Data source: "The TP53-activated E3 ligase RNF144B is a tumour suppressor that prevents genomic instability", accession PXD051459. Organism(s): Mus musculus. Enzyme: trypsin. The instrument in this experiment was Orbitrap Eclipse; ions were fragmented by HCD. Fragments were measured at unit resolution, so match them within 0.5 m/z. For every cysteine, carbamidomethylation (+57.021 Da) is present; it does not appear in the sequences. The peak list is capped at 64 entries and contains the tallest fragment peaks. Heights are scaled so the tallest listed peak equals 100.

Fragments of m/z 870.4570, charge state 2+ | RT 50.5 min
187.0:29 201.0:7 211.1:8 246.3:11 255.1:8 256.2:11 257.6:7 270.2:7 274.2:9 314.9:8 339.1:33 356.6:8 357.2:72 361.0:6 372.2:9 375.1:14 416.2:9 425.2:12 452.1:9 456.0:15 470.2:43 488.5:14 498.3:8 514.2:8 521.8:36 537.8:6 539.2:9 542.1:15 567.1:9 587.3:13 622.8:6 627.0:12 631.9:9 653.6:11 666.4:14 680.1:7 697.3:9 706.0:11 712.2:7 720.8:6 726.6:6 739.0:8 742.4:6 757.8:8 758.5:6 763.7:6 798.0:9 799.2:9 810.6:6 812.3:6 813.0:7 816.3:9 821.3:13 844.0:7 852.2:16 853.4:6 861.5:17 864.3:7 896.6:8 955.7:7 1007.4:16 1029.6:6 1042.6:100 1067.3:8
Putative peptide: DASTIPIPETKPEDVK
Confidence: firm, 99%
Modified residues: none
Calculated mass: 1738.8989 Da
Mass error: +0.3 ppm
Explained intensity: 51%
Bond coverage: 9 of 15
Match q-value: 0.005
Organism: Mus musculus
Residues the ladder does not order: P6-I7, P8-E9, T10-K11, P12-D14, V15-K16
What each peak is:
y2: 246.3
y5: 587.3
y7: 816.3
y9: 1042.6
y9^2+: 521.8
y11^2+: 627.0
y15^2+: 813.0
b2: 187.0
b3: 274.2
b4: 375.1
b5: 488.5
b3-H2O: 256.2
b4-H2O: 357.2
b5-H2O: 470.2
b6-H2O: 567.1
b10-H2O: 1007.4
a9: 896.6
precursor-H2O^2+: 861.5